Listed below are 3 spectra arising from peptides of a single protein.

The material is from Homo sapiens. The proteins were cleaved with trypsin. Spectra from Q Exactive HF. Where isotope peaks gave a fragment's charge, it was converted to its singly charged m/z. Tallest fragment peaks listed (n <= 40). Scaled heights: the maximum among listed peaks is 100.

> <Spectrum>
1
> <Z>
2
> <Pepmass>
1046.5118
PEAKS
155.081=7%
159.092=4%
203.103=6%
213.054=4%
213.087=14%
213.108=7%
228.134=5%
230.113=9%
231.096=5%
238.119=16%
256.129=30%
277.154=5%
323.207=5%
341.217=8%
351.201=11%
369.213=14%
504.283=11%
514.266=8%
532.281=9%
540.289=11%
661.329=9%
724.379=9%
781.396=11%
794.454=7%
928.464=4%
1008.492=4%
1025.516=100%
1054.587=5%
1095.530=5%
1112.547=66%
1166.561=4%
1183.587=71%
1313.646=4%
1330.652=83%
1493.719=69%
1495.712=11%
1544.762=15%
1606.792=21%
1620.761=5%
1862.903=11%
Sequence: TEPGTLYFASPFGPSPNGPR (prob. 0.99)
Assignments: 155.08 internal PG, 203.10 a2+, 213.09 b2-H2O+, 231.10 b2+, 238.12 internal PGT-H2O, 256.13 internal PGT, 277.15 internal LY, 369.21 internal PGTL, 540.29 y5+, 724.38 y7+, 781.40 y8+, 928.46 y9+, 1008.49 y10-NH3+, 1025.52 y10+, 1095.53 y11-NH3+, 1112.55 y11+, 1166.56 y12-NH3+, 1183.59 y12+, 1330.65 y13+, 1493.72 y14+, 1606.79 y15+

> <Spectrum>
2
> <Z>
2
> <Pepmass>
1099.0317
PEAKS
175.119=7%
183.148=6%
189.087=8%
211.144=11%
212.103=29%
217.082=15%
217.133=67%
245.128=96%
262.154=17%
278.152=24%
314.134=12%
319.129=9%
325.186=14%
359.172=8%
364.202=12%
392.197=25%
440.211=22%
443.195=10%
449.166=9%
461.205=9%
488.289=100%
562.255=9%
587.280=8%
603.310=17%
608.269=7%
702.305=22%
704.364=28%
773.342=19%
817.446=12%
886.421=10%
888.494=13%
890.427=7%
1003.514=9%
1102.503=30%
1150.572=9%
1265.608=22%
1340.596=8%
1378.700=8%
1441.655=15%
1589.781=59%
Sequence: SEPFFPNIDFDAITDPIMK (prob. 0.99)
Assignments: 183.15 internal PI-CO, 189.09 a2+, 211.14 internal PI, 212.10 internal PN, 217.08 b2+, 217.13 internal PF-CO, 245.13 internal PF, 278.15 y2+, 314.13 b3+, 325.19 internal PNI, 359.17 internal FPN, 392.20 internal PFF, 440.21 internal PNID, 443.20 b4-H2O+, 449.17 internal DFDA, 461.21 b4+, 488.29 y4+, 587.28 internal PNIDF, 603.31 y5+, 608.27 b5+, 702.31 internal PNIDFD, 704.36 y6+, 817.45 y7+, 888.49 y8+, 1003.51 y9+, 1150.57 y10+, 1265.61 y11+, 1378.70 y12+, 1589.78 y14+

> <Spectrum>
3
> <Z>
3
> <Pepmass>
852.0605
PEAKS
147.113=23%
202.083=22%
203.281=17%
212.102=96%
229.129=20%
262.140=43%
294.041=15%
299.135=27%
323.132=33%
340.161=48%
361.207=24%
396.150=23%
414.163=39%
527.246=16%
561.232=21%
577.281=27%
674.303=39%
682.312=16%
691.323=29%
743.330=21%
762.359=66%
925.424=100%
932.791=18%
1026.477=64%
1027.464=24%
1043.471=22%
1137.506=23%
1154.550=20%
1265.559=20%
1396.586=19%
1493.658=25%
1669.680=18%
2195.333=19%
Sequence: LPNSDFSQATPNQQTYANSEVDK (prob. 0.99)
Assignments: 147.11 y1+, 202.08 internal NS, 212.10 internal PN, 262.14 y2+, 299.14 internal PNS, 340.16 internal PNQ, 361.21 y3+, 414.16 internal PNSD, 527.25 b5+, 561.23 internal PNSDF, 577.28 y5+, 674.30 b6+, 691.32 y6+, 743.33 b7-H2O+, 762.36 y7+, 925.42 y8+, 1026.48 y9+, 1043.47 b10-H2O+, 1137.51 y10-NH3+, 1154.55 y10+, 1265.56 y11-NH3+, 1493.66 y13+

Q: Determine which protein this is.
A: Histone-lysine N-methyltransferase 2C (KMT2C, Q8NEZ4).